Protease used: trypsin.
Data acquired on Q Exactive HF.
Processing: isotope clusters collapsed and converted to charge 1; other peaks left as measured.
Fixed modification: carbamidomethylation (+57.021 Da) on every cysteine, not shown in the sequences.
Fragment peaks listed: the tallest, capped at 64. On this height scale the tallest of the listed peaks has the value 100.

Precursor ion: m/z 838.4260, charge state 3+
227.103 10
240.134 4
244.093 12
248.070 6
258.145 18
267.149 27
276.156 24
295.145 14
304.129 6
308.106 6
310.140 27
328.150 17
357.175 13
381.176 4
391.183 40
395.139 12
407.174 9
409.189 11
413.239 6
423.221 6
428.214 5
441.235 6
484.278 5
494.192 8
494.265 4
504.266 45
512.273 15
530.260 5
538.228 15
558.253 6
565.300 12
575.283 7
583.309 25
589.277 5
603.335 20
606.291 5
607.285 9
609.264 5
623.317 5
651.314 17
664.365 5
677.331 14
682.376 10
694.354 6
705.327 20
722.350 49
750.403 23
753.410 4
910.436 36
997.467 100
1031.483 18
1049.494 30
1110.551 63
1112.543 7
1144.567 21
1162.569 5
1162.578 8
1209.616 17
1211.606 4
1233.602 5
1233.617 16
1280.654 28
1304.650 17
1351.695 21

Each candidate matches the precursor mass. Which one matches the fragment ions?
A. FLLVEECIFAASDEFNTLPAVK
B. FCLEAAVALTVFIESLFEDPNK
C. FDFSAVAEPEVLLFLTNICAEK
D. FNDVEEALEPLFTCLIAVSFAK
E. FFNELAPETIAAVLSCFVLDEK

E

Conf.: secure
Peak annotations:
int. PE 227.103
int. NE 244.093
int. SC 248.070
y2-H2O+ 258.145
a2+ 267.149
y2+ 276.156
b2+ 295.145
int. CF 308.106
int. PET-H2O 310.140
int. PET 328.150
int. NEL 357.175
y3+ 391.183
int. SCF 395.139
int. CFV 407.174
b3+ 409.189
int. NELA 428.214
int. PETI 441.235
y4+ 504.266
int. PETIA 512.273
b4+ 538.228
int. PETIAA 583.309
y5+ 603.335
a5+ 623.317
b5+ 651.314
a6+ 694.354
b6-NH3+ 705.327
b6+ 722.350
y6+ 750.403
y7+ 910.436
y8+ 997.467
b9-H2O+ 1031.483
b9+ 1049.494
y9+ 1110.551
b10-H2O+ 1144.567
b10+ 1162.578
y10+ 1209.616
b11+ 1233.617
y11+ 1280.654
b12+ 1304.650
y12+ 1351.695